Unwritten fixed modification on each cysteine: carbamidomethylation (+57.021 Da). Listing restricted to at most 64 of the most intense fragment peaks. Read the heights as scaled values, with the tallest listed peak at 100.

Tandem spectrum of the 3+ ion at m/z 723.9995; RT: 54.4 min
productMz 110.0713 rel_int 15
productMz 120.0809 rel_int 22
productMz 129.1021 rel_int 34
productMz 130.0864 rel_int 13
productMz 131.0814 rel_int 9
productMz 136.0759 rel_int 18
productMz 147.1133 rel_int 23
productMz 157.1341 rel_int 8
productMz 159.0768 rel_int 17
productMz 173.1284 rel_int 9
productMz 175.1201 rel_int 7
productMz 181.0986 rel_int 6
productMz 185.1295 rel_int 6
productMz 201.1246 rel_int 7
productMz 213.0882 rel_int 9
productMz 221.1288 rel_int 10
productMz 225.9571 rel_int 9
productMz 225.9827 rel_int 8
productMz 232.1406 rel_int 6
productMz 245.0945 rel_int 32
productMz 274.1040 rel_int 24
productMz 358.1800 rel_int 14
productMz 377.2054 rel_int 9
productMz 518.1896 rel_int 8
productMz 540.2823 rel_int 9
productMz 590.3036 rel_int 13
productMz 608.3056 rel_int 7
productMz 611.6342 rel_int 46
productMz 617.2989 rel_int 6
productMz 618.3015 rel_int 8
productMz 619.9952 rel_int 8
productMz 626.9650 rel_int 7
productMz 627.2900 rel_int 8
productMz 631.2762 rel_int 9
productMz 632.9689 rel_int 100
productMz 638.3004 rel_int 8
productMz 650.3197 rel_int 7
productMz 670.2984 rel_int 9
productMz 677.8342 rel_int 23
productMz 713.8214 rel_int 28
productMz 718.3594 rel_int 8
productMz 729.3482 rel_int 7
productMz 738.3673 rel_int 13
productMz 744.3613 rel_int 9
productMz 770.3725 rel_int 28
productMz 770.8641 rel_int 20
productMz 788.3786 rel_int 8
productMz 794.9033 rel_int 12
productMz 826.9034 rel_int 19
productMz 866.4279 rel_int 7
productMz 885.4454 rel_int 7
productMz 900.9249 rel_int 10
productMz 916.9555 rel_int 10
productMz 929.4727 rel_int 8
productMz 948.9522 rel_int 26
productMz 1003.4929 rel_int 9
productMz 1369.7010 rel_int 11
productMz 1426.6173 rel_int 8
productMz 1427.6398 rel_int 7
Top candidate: TGDPM[+15.9949]ILSCLM[+15.9949]EHLYTEK
Assignment confidence: 90%
Monoisotopic mass: 2168.9792 Da
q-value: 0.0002
Order not shown by the fragments: T1-G2, P4-M5, S8-Y15, T16-E17
Interpreted peaks: 632.9689 y(15)+++, 129.1021 y(1)-H2O+, 713.8214 y(11)++, 948.9522 y(15)++, 274.1040 b(3)+, 147.1133 y(1)+, 826.9034 y(13)++, 136.0759 imm. Y, 159.0768 b(2)+, 110.0713 imm. H, 358.1800 int(PM[+15.9949]I), 130.0864 y(1)-NH3+, 794.9033 y(13)-CH4SO++, 916.9555 y(15)-CH4SO++, 377.2054 y(3)+, 131.0814 a(2)+, 631.2762 b(6)+, 744.3613 b(7)+, 518.1896 b(5)+

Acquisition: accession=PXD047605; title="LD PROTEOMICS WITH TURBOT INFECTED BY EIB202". The sample analysed here came from Scophthalmus maximus. Sample details: material: liver lipid droplets; time: 48 hours post-injection; treatment: PBS injection (control). The digest was prepared with trypsin. Spectra from Q Exactive HF, fragmentation method HCD.